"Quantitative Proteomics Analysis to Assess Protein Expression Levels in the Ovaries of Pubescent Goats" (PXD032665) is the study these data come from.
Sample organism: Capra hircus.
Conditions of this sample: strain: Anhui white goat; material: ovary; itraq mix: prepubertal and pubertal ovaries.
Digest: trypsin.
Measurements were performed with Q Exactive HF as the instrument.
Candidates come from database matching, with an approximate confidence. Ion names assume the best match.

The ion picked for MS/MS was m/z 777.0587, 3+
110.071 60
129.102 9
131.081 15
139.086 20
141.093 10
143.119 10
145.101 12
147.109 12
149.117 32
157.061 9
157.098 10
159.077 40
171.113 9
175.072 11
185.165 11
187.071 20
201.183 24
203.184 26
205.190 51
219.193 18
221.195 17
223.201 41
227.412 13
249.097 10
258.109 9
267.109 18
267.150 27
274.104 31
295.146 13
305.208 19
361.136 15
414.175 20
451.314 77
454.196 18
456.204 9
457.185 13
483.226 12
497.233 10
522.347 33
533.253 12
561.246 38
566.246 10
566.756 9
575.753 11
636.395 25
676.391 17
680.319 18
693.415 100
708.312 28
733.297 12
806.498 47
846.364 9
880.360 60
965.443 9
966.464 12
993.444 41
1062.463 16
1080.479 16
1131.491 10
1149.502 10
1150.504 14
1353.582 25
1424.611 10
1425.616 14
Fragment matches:
- 451.314: y1
- 522.347: y2
- 636.395: y3
- 693.415: y4
- 806.498: y5
- 295.146: b2
- 561.246: b4
- 708.312: b5
- 880.360: b7
- 993.444: b8
- 497.233: b8^2
- 1080.479: b9
- 1353.582: b12
- 1424.611: b13
- 676.391: y4-NH3
- 1062.463: b9-H2O
- 1149.502: b10-H2O
- 267.150: a2
- 533.253: a4
- 680.319: a5
- 965.443: a8
- 131.081: int SA-CO
- 143.119: int AV-CO
- 157.061: int SS-H2O
- 159.077: int SA
- 171.113: int AV
- 175.072: int SS
- 187.071: int AD
- 249.097: int EH-H2O
- 258.109: int ADA
- 267.109: int EH
- 274.104: int SAD
- 361.136: int SSAD
- 414.175: int FEH
- 457.185: int HFGD
- 110.071: immonium H
- 1150.504: b10-H2O+i
- 1425.616: b13+i
Assignment: FFEHFGDLSSADAVLGNAK(itraq8) (very high)
Formula: C99[13C]7H157N26[15N]O32 | Monoisotopic mass: 2328.1693 Da | Precursor error: -6.5 ppm | Explained intensity: 68% | Bonds covered: 13 of 18 | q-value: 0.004 | Protein: Hemoglobin subunit beta-C (HBBC, P02078) | Protein positions: 37-55 | Organism: Capra hircus | Neutral mass: 2328.154 Da